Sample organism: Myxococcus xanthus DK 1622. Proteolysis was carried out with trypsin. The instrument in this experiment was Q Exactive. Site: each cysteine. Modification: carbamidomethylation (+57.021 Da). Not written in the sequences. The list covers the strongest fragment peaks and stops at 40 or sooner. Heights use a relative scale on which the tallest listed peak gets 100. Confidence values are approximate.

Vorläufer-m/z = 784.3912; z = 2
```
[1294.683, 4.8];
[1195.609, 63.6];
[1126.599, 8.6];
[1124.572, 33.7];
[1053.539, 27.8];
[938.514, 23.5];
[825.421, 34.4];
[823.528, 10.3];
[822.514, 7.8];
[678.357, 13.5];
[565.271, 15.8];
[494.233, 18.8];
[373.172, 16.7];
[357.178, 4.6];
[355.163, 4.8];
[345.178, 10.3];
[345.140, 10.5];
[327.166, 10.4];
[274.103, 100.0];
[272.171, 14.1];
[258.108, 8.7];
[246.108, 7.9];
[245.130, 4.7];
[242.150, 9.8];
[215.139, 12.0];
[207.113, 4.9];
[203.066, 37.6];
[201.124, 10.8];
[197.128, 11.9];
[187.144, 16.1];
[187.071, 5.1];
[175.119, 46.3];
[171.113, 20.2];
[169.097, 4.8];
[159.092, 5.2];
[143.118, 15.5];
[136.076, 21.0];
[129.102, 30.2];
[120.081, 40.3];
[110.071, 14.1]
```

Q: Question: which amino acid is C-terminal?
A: That is arginine (R).

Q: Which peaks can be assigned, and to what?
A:
m/z 175.119: y1 +R
m/z 494.233: y4 +GFD
m/z 565.271: y5 +A
m/z 678.357: y6 +L
m/z 825.421: y7 +F
m/z 938.514: y8 +I
m/z 1053.539: y9 +D
m/z 1124.572: y10 +A
m/z 1195.609: y11 +A
m/z 1294.683: y12 +V
m/z 203.066: b2 +SD
m/z 274.103: b3 +A
m/z 373.172: b4 +V
m/z 355.163: b4-H2O
m/z 246.108: a3
m/z 345.178: a4
m/z 143.118: internal AV-CO
m/z 171.113: internal AV
m/z 187.071: internal DA
m/z 242.150: internal AVA
m/z 258.108: internal AAD
m/z 357.178: internal DAVA
m/z 120.081: F immonium

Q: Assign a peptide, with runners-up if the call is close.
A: SDAVAADIFLAGFDR - 0.99

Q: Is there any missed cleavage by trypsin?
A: Count: 0.